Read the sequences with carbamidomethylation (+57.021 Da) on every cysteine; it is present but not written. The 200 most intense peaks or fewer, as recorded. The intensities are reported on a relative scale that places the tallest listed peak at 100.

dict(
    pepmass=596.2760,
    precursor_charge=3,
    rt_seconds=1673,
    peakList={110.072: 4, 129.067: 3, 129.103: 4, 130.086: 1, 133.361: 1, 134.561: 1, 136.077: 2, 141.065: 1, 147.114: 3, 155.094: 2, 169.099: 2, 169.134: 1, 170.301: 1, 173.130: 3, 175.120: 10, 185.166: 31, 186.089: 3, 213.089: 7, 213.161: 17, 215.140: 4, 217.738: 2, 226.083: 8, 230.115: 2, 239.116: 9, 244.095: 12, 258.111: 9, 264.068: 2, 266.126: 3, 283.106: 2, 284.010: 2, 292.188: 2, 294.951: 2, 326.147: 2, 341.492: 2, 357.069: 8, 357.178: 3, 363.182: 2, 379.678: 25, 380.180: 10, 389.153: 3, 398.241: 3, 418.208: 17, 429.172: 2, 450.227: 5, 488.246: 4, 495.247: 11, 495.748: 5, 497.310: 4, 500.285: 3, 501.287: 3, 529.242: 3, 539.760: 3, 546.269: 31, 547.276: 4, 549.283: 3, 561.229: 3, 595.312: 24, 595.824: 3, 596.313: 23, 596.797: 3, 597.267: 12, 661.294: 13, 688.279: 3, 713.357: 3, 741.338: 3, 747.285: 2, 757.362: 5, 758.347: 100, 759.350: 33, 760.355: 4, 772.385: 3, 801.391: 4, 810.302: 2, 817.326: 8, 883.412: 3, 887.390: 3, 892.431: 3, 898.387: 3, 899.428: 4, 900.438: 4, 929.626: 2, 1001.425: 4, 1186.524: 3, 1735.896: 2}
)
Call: LVAGEMGQNEPDQGGQ(deam)R
Confidence in the match: 99%
Monoisotopic mass: 1785.7952 Da
Intensity explained: 61%
Backbone bonds with an ion: 9 of 16
Source protein: 3-hydroxyacyl-CoA dehydrogenase type-2 (HSD17B10, Q99714)
Location: 131-147
Species: Homo sapiens
Residues the ladder does not order: L1-V2, A3-M6, G7-Q8, G14-Q16
Labelled peaks: 175.120 y1, 418.208 y4, 546.269 y5, 661.294 y6, 758.347 y7, 379.678 y7^2+, 887.390 y8, 1001.425 y9, 1186.524 y11, 213.161 b2, 900.438 b9, 529.242 y5-17, 883.412 b9-17, 185.166 a2, 129.067 int AG, 186.089 int GQ, 213.089 int PD, 226.083 int NE-18, 244.095 int NE, 258.111 int AGE, 357.178 int VAGE, 389.153 int AGEM, 380.180 y7^2+ iso1, 547.276 y5 iso1, 759.350 y7 iso1, 760.355 y7 iso2

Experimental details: The sample was taken from Homo sapiens. Proteins were digested with trypsin. MS/MS fragmentation: HCD.